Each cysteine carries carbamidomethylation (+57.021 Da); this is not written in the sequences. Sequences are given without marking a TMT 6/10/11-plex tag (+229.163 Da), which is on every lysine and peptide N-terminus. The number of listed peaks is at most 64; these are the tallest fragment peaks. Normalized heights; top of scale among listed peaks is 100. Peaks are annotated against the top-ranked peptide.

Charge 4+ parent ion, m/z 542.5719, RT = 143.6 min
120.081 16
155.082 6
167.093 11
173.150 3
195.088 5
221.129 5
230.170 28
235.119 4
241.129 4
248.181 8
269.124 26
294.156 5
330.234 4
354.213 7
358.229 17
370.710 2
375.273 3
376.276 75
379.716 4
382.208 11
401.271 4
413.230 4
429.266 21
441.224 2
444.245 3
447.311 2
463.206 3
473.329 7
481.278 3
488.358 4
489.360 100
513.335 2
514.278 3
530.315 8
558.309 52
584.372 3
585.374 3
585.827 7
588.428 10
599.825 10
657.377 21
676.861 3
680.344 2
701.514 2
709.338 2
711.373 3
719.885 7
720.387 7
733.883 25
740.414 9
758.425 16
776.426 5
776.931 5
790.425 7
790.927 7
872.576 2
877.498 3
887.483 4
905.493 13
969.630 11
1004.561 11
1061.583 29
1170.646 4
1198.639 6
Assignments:
376.276	y1 +K
489.360	y2 +I
588.428	y3 +V
701.514	y4 +L
872.576	y6 +GN
969.630	y7 +P
358.229	b1 +Q
429.266	b2 +A
558.309	b3 +E
657.377	b4 +V
758.425	b5 +T
905.493	b6 +F
1004.561	b7 +V
1061.583	b8 +G
1198.639	b9 +H
599.825	b9^2
676.861	b11^2 +PG
733.883	b12^2 +N
790.425	b13^2 +L
740.414	b5-H2O
887.483	b6-H2O
330.234	a1
401.271	a2
530.315	a3
877.498	a6
1170.646	a9
155.082	int PG
167.093	int GH-CO
195.088	int GH
235.119	int HP
269.124	int PGN
294.156	int VGH
382.208	int PGNL
441.224	int FVGH
481.278	int PGNLV
120.081	imm. F
230.170	intact tag
790.927	b13^2 M+1
Matches:
1) QAEVTFVGHPGNLVIK, 0.99
Chemical formula: C94[13C]8H165N23[15N]2O26 | Mass error: +0.8 ppm | Backbone bonds with an ion: 15 of 15 | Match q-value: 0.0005 | Protein: Nidogen-1 (NID1, P14543) | Precursor neutral mass: 2166.258 Da | Stretches of unproven order: none

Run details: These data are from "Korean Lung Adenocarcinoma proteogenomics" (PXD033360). Organism of origin: Homo sapiens. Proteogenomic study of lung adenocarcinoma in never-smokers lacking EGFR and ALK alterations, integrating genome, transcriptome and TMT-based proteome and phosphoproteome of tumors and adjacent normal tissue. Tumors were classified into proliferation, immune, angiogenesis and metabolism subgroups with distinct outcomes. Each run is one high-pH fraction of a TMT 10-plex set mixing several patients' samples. The protease here was trypsin. Acquired on Q Exactive with HCD.